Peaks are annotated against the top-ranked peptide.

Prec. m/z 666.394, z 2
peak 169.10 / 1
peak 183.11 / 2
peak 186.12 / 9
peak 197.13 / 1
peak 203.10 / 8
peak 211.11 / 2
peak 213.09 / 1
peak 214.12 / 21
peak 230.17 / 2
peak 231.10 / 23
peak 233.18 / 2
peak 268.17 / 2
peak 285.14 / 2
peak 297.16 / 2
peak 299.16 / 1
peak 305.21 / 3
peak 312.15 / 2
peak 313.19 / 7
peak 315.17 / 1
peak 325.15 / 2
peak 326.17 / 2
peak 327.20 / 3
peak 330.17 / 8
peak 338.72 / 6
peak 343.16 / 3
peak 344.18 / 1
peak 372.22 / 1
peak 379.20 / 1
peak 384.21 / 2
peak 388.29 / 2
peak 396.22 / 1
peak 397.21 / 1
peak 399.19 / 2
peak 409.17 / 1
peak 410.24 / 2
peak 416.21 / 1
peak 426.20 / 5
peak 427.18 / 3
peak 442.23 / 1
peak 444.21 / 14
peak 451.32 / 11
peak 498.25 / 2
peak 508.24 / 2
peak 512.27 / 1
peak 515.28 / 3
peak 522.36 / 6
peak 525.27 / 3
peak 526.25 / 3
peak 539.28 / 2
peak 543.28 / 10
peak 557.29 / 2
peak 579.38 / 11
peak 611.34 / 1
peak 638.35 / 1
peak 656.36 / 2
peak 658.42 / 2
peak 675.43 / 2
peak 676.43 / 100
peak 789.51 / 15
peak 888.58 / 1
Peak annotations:
ion	m/z
y(1)	451.32
y(2)	522.36
y(3)	579.38
y(4)	676.43
y(5)	789.51
y(6)	888.58
b(2)	231.10
b(3)	330.17
b(4)	444.21
b(5)	543.28
b(6)	656.36
y(4)-H2O	658.42
b(2)-H2O	213.09
b(3)-H2O	312.15
b(4)-H2O	426.20
b(4)-NH3	427.18
b(5)-H2O	525.27
b(5)-NH3	526.25
b(6)-H2O	638.35
a(2)	203.10
a(4)	416.21
a(5)	515.28
VN-CO internal	186.12
VN internal	214.12
LPG internal	268.17
VNV internal	313.19
EVN-H2O internal	325.15
NVL internal	327.20
EVN internal	343.16
EVNV internal	442.23
tag ion	305.21
Proposed sequence: TEVNVLPGAK[+304.2071], probability 0.99
Chemical formula: C53[13C]7H103N13[15N]2O18
Calculated mass: 1330.7781 Da
Explained intensity: 85%
Bond coverage: 8 of 9
Protein match: Inter-alpha-trypsin inhibitor heavy chain H2 (ITIH2, P19823)
Organism: Homo sapiens

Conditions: The sample under study is from Homo sapiens. Cleaved with trypsin. Spectra from Orbitrap Exploris 480, fragmentation method HCD.